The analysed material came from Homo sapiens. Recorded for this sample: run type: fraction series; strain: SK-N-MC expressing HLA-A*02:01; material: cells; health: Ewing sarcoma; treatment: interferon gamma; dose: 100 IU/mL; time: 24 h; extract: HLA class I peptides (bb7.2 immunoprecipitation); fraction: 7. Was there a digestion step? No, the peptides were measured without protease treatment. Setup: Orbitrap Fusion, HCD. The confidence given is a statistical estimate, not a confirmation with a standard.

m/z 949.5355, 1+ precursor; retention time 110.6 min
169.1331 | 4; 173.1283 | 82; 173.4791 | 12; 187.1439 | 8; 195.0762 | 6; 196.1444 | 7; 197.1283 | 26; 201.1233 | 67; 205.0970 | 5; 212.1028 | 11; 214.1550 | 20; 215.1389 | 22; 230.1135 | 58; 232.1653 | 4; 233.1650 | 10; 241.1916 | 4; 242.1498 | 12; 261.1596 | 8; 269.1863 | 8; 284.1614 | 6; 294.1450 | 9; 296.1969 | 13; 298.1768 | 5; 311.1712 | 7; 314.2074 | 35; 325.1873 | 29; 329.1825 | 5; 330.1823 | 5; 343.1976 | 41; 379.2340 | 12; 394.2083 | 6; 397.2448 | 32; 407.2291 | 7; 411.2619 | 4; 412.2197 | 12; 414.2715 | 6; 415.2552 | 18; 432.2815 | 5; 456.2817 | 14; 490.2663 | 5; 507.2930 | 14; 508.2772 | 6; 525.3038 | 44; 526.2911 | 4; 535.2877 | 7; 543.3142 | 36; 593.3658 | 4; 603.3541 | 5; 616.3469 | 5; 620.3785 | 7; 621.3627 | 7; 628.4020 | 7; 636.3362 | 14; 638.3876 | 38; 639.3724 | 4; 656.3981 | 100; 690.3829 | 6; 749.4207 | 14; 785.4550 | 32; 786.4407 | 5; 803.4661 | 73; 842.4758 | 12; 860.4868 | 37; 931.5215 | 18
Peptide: SILTQIFGA
ID confidence: confident, 99%
Elemental formula: C44H72N10O13
Calculated monoisotopic mass: 948.5280 Da
Precursor error: +0.2 ppm
From protein: Kinase D-interacting substrate of 220 kDa (KIDINS220, Q9ULH0)
Position in protein: 417-425
Species: Homo sapiens
Residues the ladder does not order: S1-I2
Fragment assignments:
169.1331 | 4 none; 173.1283 | 82 a2; 173.4791 | 12 none; 187.1439 | 8 internal LT-28; 195.0762 | 6 none; 196.1444 | 7 none; 197.1283 | 26 internal LT-18; 201.1233 | 67 b2; 205.0970 | 5 internal FG; 212.1028 | 11 internal TQ-18; 214.1550 | 20 internal QI-28; 215.1389 | 22 internal LT; 230.1135 | 58 internal TQ; 232.1653 | 4 none; 233.1650 | 10 internal IF-28; 241.1916 | 4 none; 242.1498 | 12 internal QI; 261.1596 | 8 internal IF; 269.1863 | 8 none; 284.1614 | 6 none; 294.1450 | 9 y3; 296.1969 | 13 none; 298.1768 | 5 none; 311.1712 | 7 none; 314.2074 | 35 b3; 325.1873 | 29 internal LTQ-18; 329.1825 | 5 none; 330.1823 | 5 none; 343.1976 | 41 internal LTQ; 379.2340 | 12 none; 394.2083 | 6 none; 397.2448 | 32 b4-18; 407.2291 | 7 y4; 411.2619 | 4 none; 412.2197 | 12 none; 414.2715 | 6 none; 415.2552 | 18 b4; 432.2815 | 5 none; 456.2817 | 14 internal ILTQ; 490.2663 | 5 internal TQIF; 507.2930 | 14 none; 508.2772 | 6 none; 525.3038 | 44 b5-18; 526.2911 | 4 b5-17; 535.2877 | 7 y5; 543.3142 | 36 b5; 593.3658 | 4 none; 603.3541 | 5 none; 616.3469 | 5 none; 620.3785 | 7 none; 621.3627 | 7 none; 628.4020 | 7 a6; 636.3362 | 14 y6; 638.3876 | 38 b6-18; 639.3724 | 4 b6-17; 656.3981 | 100 b6; 690.3829 | 6 none; 749.4207 | 14 y7; 785.4550 | 32 b7-18; 786.4407 | 5 b7-17; 803.4661 | 73 b7; 842.4758 | 12 b8-18; 860.4868 | 37 b8; 931.5215 | 18 p-18